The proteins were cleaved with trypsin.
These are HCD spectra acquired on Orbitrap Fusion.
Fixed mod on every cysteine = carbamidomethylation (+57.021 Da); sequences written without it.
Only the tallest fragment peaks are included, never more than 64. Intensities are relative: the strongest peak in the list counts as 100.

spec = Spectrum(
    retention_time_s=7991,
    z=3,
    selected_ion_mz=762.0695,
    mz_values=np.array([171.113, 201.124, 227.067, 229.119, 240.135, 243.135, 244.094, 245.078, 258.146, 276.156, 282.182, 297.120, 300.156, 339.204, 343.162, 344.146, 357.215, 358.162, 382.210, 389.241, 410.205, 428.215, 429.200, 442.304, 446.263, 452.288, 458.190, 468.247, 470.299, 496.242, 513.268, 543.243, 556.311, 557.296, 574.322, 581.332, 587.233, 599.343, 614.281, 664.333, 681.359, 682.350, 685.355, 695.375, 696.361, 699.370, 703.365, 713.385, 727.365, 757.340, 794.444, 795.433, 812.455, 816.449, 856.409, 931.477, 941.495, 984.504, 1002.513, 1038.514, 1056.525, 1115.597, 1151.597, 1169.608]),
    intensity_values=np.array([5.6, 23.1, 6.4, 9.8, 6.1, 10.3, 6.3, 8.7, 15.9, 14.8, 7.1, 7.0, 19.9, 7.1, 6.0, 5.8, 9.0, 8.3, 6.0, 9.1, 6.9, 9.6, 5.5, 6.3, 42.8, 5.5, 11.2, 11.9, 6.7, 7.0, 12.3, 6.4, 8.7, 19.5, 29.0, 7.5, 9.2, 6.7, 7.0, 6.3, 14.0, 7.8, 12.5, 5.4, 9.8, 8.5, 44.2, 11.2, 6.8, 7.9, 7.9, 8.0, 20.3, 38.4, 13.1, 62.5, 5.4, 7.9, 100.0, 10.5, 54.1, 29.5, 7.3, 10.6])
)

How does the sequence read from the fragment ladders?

The uncharged mass of the precursor at m/z 762.0695 (3+) is 2283.187 Da.

Stepping through the y ions from the C-terminus, beginning from water plus a proton (19.018):
y2 276.156: +257.138 = perhaps E + K, or R + T (order unknown)
y3 389.241: +113.085 = L/I
y4 446.263: +57.022 = G
y5 574.322: +128.059 = Q
y6 703.365: +129.043 = E
y7 816.449: +113.084 = L/I
y8 931.477: +115.028 = D
y9 1002.513: +71.036 = A
y10 1115.597: +113.084 = L/I
End of the y ladder to MH+: 1168.60 = a gap, left open

b ions: N-terminus first, starting mass one proton (1.007):
b2 201.124: +200.117 = perhaps L/I + S, or T + V (order unknown)
b 357.215: +156.091 = perhaps R, or G + V (order unknown)
b 470.299: +113.084 = L/I
b 599.343: +129.044 = E
b 713.385: +114.042 = N
b 812.455: +99.070 = V
b 941.495: +129.040 = E
b 1056.525: +115.030 = D
b 1169.608: +113.083 = L/I

Reading, N- to C-terminus: [200.117 Da][156.091 Da]LENVEDLLADLEQGL[257.138 Da] (unresolved stretches are given as masses). Any L could be I.

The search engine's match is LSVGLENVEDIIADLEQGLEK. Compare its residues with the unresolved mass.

LS accounts for the 200.117 gap (calc. 200.116).
VG accounts for the 156.091 gap (calc. 156.090).
EK accounts for the 257.138 gap (calc. 257.138).
Whole peptide: calculated 2283.185 Da, measured 2283.187.

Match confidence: 0.99
Peak identities: internal GL at 171.11, b2 at 201.12, internal ED-H2O at 227.07, internal VE at 229.12, internal LE at 243.14, internal EN at 244.09, internal ED at 245.08, y2-H2O at 258.15, y2 at 276.16, b3-H2O at 282.18, internal GLE at 300.16, b4-H2O at 339.20, internal ENV at 343.16, internal VED at 344.15, b4 at 357.22, internal EDI at 358.16, y3 at 389.24, internal LEQG at 428.22, internal ADLE at 429.20, a5 at 442.30, y4 at 446.26, b5-H2O at 452.29, internal NVED at 458.19, b5 at 470.30, y5-H2O at 556.31, y5-NH3 at 557.30, y5 at 574.32, b6-H2O at 581.33, b6 at 599.34, y6-H2O at 685.36, b7-H2O at 695.38, b7-NH3 at 696.36, y6 at 703.37, b7 at 713.39, b8-H2O at 794.44, b8-NH3 at 795.43, b8 at 812.46, y7 at 816.45, y8 at 931.48, b9 at 941.50, y9-H2O at 984.50, y9 at 1002.51, b10-H2O at 1038.51, b10 at 1056.53, y10 at 1115.60, b11-H2O at 1151.60, b11 at 1169.61